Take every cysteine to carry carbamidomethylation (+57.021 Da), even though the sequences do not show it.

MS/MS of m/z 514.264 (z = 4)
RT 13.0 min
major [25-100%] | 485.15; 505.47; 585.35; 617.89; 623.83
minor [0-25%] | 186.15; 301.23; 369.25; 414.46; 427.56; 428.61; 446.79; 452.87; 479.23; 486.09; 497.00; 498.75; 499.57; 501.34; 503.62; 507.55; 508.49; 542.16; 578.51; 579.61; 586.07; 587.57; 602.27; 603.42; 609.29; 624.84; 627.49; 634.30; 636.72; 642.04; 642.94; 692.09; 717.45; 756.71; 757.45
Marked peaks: y5 (602.27), y6 +N[Deamidated] (717.45), y11++ (642.04), y13++ +ET (756.71), y16+++ +DLK (623.83), b2 +GK (186.15), b3 +D (301.23), b12+++ (446.79), b13+++ +N[Deamidated] (485.15), y15+++ or y5-NH3 (585.35)
Call: GKDLKETSEIVHN[Deamidated]GNHFK, 85%; GKDLKETSEIVHNGN[Deamidated]HFK, 10%
Mods: deamidation on N13 | Formula: C89H140N26O30 | Calculated monoisotopic mass: 2053.0229 Da | Backbone bonds with an ion: 6 of 17 | Protein: Fatty acid-binding protein, liver (FABP1, F6UL59) | Species: Equus caballus | Precursor neutral mass: 2053.027 Da | Residues the ladder does not order: G1-K2, L4-K5, E6-T7, S8-H12, G14-K18

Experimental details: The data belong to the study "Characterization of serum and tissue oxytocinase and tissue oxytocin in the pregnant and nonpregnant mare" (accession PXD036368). Sampled organism(s): Equus caballus. The protease here was trypsin. These spectra were measured on Orbitrap Fusion. Fragment m/z values are accurate only to about 0.5.